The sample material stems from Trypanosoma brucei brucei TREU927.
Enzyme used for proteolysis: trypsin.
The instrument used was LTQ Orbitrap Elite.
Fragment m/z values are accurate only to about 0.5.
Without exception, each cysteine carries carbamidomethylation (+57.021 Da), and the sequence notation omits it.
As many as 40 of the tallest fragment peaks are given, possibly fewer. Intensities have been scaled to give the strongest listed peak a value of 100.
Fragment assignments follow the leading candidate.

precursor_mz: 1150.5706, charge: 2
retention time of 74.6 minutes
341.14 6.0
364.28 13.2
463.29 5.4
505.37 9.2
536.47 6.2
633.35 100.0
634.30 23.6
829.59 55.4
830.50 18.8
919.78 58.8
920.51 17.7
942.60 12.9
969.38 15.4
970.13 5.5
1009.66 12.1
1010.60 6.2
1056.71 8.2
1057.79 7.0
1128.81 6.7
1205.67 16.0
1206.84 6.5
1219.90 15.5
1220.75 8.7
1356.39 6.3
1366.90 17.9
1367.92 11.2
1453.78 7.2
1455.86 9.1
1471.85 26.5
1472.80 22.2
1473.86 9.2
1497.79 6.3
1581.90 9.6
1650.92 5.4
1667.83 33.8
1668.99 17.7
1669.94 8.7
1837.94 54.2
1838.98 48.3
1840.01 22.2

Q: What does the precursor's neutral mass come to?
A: Neutral mass = 2 × (m/z − 1.00728) = 2299.127 Da.

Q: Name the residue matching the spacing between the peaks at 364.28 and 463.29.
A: Difference 99.01, in line with valine (V) (residue mass 99.07).

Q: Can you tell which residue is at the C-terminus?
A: K, lysine.

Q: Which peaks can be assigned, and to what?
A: y4 (536.47), y5 (633.35), y7 (829.59), y8 (942.60), y9 (1056.71), y10 (1219.90), y11 (1366.90), y12 (1497.79), y15 (1837.94), y15²⁺ (919.78), y16²⁺ (969.38), b3 (364.28), b4 (463.29), b12 (1471.85), b14 (1667.83), b12-H2O (1453.78), b14-NH3 (1650.92), y5 M+1 (634.30), y7 M+1 (830.50), y10 M+1 (1220.75), y11 M+1 (1367.92), b12 M+1 (1472.80), b14 M+1 (1668.99), y15 M+1 (1838.98)

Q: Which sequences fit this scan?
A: SYLVPDQMFYNIPVPPEYK, probability 99%

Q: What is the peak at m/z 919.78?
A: The ion y15²⁺ accounts for m/z 919.78: the last 15 residues (PDQMFYNIPVPPEYK), charge 2+.

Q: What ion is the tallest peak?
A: m/z 633.35 is labelled y5, which refers to the last 5 residues (PPEYK), charge 1+.

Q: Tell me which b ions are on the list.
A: b3, b4, b12 and b14.